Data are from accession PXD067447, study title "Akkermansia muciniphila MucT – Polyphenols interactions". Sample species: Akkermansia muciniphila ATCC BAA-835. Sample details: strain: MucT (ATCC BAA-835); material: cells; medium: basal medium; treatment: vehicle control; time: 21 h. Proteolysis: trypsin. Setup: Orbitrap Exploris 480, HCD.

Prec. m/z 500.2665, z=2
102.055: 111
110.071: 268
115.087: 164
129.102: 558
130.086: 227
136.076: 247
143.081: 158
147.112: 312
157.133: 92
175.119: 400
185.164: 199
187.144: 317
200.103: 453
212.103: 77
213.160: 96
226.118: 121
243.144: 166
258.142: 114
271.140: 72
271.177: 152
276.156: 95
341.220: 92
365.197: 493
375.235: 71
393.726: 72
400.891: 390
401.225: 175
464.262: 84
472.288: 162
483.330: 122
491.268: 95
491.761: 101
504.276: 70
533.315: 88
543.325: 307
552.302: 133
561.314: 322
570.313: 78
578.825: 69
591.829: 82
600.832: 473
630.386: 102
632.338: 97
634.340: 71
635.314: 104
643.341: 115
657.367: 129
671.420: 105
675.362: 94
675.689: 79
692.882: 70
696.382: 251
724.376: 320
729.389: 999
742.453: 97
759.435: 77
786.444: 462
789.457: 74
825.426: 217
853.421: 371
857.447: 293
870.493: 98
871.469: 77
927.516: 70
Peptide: AAGAPQESLR
Probability correct: 99%
Mods: none; Calculated monoisotopic mass: 998.5145 Da; Precursor mass error: +3.9 ppm; Bond coverage: 7 of 9; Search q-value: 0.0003; Order not shown by the fragments: S8-L9
Annotated peaks: y1 = 175.119, y3 = 375.235, y4 = 504.276, y5 = 632.338, y6 = 729.389, y6(2+) = 365.197, y8 = 857.447, b2 = 143.081, b3 = 200.103, b4 = 271.140, y2-NH3 = 271.177, a2 = 115.087, a4 = 243.144, int(GAP) = 226.118, imm(E) = 102.055
Further peaks fit a co-eluting peptide: TIDKALSPR (2+, m/z 500.79): y4 = 472.288, y5 = 543.325, y6 = 671.420, y7 = 786.444